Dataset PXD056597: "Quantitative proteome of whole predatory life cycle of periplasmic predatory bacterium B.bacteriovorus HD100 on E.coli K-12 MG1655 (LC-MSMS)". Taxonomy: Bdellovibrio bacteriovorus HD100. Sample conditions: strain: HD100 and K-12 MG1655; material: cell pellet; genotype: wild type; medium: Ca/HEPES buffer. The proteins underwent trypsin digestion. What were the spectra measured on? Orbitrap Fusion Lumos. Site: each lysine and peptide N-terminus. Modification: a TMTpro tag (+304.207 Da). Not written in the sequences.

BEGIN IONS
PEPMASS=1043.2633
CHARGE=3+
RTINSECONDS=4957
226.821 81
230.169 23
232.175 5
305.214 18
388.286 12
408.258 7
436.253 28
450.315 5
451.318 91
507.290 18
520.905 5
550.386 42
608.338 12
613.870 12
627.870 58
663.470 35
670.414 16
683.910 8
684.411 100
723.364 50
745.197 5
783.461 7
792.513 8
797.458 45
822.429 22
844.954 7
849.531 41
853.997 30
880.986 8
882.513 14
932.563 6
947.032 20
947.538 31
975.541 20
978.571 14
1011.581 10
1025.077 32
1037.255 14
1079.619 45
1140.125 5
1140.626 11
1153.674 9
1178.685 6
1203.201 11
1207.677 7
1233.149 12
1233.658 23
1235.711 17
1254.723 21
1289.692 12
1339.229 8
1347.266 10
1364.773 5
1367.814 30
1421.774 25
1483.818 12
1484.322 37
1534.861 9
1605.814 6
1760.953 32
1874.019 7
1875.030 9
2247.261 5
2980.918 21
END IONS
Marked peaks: 451.32 = y1 | 550.39 = y2 | 663.47 = y3 | 792.51 = y4 | 849.53 = y5 | 978.57 = y6 | 1079.62 = y7 | 1178.69 = y8 | 1235.71 = y9 | 1421.77 = y11 | 1534.86 = y12 | 1760.95 = y14 | 880.99 = y14^2 | 1874.02 = y15 | 1153.67 = y16^2 | 1203.20 = y17^2 | 436.25 = b1 | 507.29 = b2 | 608.34 = b3 | 723.36 = b4 | 822.43 = b5 | 1254.72 = b6 | 627.87 = b6^2 | 1367.81 = b7 | 684.41 = b7^2 | 797.46 = b9^2 | 854.00 = b10^2 | 882.51 = b11^2 | 947.03 = b12^2 | 975.54 = b13^2 | 1025.08 = b14^2 | 1140.13 = b16^2 | 1233.15 = b18^2 | 1289.69 = b19^2 | 1339.23 = b20^2 | 1875.03 = b12-H2O | 408.26 = a1 | 1037.26 = prec-H2O^3 | 305.21 = tag ion | 947.54 = b12^2 M+1 | 1140.63 = b16^2 M+1 | 1233.66 = b18^2 M+1
Interpretation: MATDVKLPELGEGVTEGELVK
Match probability: 0.99
Modifications: only the fixed ones
Chemical formula: C120[13C]21H238N26[15N]6O43S
Precursor mass error: +0.4 ppm
Matched intensity: 77%
Cleavages seen: 19 of 20
From protein: Dihydrolipoamide acetyltransferase component of pyruvate dehydrogenase complex (pdhC, Q6MPR6)
Residues: 10-30
Species: Bdellovibrio bacteriovorus
Observed mass: 3126.768 Da